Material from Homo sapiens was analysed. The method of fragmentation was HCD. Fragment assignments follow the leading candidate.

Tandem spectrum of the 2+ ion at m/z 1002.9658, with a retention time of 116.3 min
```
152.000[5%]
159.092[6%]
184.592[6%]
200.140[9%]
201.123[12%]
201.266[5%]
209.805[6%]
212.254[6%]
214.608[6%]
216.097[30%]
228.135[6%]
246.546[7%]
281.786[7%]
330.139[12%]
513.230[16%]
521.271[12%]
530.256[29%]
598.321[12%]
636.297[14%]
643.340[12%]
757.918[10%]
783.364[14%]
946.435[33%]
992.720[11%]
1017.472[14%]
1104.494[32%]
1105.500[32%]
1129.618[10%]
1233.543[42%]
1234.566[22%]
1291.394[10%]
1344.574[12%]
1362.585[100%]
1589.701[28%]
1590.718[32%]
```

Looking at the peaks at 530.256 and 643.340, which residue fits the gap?
The difference is 113.084, which corresponds to leucine or isoleucine (L/I), residue mass 113.084.

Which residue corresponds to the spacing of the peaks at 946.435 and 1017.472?
The residue matching the gap of 71.037 is alanine (A), residue mass 71.037.

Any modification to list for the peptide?
No reportable modification.

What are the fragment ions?
521.271 is y4, 636.297 is y5 +D, 783.364 is y6 +F, 946.435 is y7 +Y, 1017.472 is y8 +A, 1104.494 is y9 +S, 1233.543 is y10 +E, 1362.585 is y11 +E, 1589.701 is y13 +NI, 201.123 is b2 +LS, 530.256 is b5 +SQN, 643.340 is b6 +I, 1344.574 is y11-H2O, 513.230 is b5-NH3, 200.140 is internal NI-CO, 216.097 is internal SQ, 228.135 is internal NI, 330.139 is internal SQN, 159.092 is imm. W, 1105.500 is y9 M+1, 1590.718 is y13 M+1

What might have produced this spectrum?
LSSQNIEESAYFDSTWK
ID confidence: almost certain
Could also be: none found

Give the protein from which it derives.
Zinc transporter ZIP6 (SLC39A6, Q13433), residues 407 to 423.

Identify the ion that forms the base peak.
Peak m/z 1362.585 -> y11: the last 11 residues (EESAYFDSTWK), charge 1+.

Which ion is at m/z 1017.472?
What appears at m/z 1017.472 is y8, namely the last 8 residues (AYFDSTWK), charge 1+.

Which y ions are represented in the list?
y4, y5, y6, y7, y8, y9, y10, y11 and y13.